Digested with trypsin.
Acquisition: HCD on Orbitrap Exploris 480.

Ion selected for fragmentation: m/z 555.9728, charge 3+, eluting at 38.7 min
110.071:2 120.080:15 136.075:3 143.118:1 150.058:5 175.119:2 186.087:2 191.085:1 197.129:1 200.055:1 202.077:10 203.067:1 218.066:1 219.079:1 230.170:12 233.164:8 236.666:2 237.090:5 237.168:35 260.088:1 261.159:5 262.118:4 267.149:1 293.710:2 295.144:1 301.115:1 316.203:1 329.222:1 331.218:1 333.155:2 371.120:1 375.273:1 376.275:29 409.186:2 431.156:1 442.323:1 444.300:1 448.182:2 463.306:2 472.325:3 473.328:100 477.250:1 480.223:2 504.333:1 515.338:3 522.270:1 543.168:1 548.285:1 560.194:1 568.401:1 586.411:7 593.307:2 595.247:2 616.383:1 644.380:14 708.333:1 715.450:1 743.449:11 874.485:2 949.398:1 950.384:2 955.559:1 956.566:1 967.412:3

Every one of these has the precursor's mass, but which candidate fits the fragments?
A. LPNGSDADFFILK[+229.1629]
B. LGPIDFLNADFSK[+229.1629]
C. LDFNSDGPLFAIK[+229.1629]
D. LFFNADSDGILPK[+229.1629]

D fits best.

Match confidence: high, 99%
Peaks accounted for:
Imm-F	120.080
int(NA)	186.087
int(DS)	203.067
intact tag	230.170
a2	233.164
y2++	237.168
int(SDG)	260.088
b2	261.159
int(FN)	262.118
int(FF-CO)	267.149
y3++	293.710
int(FF)	295.144
int(NAD)	301.115
int(FNA)	333.155
y1	376.275
int(FFN)	409.186
int(FNAD)	448.182
y2	473.328
int(FFNA)	480.223
b4	522.270
y3-H2O	568.401
y3	586.411
b5	593.307
b6	708.333
b9-H2O	949.398
b9-NH3	950.384
b9	967.412